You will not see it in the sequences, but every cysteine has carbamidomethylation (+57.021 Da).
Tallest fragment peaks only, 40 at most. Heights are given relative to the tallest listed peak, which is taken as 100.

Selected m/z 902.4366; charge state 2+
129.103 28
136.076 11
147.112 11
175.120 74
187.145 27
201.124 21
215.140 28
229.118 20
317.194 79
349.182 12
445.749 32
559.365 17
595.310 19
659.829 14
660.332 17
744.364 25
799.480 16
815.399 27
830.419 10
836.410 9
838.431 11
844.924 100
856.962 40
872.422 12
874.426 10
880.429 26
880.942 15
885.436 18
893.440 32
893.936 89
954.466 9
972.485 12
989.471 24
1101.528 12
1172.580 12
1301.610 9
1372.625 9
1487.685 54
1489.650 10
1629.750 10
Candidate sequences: {"DLAGEEAFRAPNTDAAR": "99%"}
Modifications: none; Chemical formula: C75H118N24O28; Calculated monoisotopic mass: 1802.8547 Da; Mass error: +2.2 ppm; Matched intensity: 54%; Cleavages seen: 8 of 16; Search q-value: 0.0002; Taxon: Homo sapiens; Neutral mass: 1802.859 Da
What each peak is: 175.120 y1, 317.194 y3, 744.364 y7, 815.399 y8, 595.310 y11++, 659.829 y12++, 844.924 y16++, 229.118 b2, 989.471 b9, 1487.685 b14, 1629.750 b16, 954.466 y9-NH3, 1172.580 y11-NH3, 836.410 y16-NH3++, 201.124 a2, 893.440 precursor-H2O++, 660.332 y12++ iso1

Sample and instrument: The specimen is from Homo sapiens. Experimental condition: material: integrin adhesion complexes from keratinocytes; time: 72 h culture; extract: DTBP-crosslinked integrin adhesion complex isolation, in-gel trypsin digestion. Cleaved with trypsin. MS/MS acquired on Q Exactive HF.